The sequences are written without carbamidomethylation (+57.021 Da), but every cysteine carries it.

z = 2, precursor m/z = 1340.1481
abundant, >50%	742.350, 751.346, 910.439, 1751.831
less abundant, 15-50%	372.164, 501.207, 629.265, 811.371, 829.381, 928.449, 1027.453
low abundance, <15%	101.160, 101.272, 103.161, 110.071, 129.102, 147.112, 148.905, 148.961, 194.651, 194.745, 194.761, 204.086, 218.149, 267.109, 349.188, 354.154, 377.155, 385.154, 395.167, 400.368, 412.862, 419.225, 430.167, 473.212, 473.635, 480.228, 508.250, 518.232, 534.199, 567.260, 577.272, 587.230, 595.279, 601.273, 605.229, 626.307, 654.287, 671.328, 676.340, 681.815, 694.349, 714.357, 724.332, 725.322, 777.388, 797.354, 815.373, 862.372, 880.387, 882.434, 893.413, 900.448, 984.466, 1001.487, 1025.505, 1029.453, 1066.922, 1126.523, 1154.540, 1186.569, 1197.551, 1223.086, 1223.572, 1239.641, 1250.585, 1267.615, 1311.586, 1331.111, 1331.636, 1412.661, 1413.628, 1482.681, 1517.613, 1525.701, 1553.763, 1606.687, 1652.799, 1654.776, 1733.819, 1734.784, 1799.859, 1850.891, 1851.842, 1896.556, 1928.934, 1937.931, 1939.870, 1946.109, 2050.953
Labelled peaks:
mz,ion
147.112,y1
218.149,y2
349.188,y3
480.228,y4
567.260,y5
654.287,y6
751.346,y7
880.387,y8
1027.453,y9
1126.523,y10
1197.551,y11
1412.661,y13
1654.776,y15
1751.831,y16
1850.891,y17
1937.931,y18
1223.086,y22²⁺
372.164,b3
501.207,b4
629.265,b5
742.350,b6
829.381,b7
928.449,b8
1025.505,b9
1154.540,b10
1267.615,b11
1553.763,b14
777.388,b14²⁺
900.448,b16²⁺
1928.934,b17
129.102,y1-H2O
862.372,y8-H2O
1733.819,y16-H2O
1734.784,y16-NH3
354.154,b3-H2O
724.332,b6-H2O
725.322,b6-NH3
811.371,b7-H2O
910.439,b8-H2O
473.212,a4
601.273,a5
714.357,a6
1331.636,precursor-NH3²⁺
267.109,internal HE
377.155,internal HEQ-H2O
395.167,internal HEQ
430.167,internal YHE
508.250,internal HEQL
534.199,internal PSSMM
110.071,H immonium
Best candidate: AYHEQLSVPEITNAVFEPSSMMAK
Confidence: very high
Modifications: none
Error: +3.6 ppm
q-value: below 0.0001
Residues whose order the peaks leave open: A1-Y2, T12-N13

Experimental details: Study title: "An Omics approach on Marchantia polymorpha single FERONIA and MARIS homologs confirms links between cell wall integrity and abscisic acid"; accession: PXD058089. organism=Marchantia polymorpha. Sample conditions: run type: fraction series; material: thallus with rhizoids; pooled conditions: Tak-1, Tak-2, Mpfer-1, Mpmri-1; extract: strong cation exchange fractionation; fraction: SCX fraction 8. The protease used was trypsin. Note that the data were acquired on Q Exactive Plus with HCD fragmentation.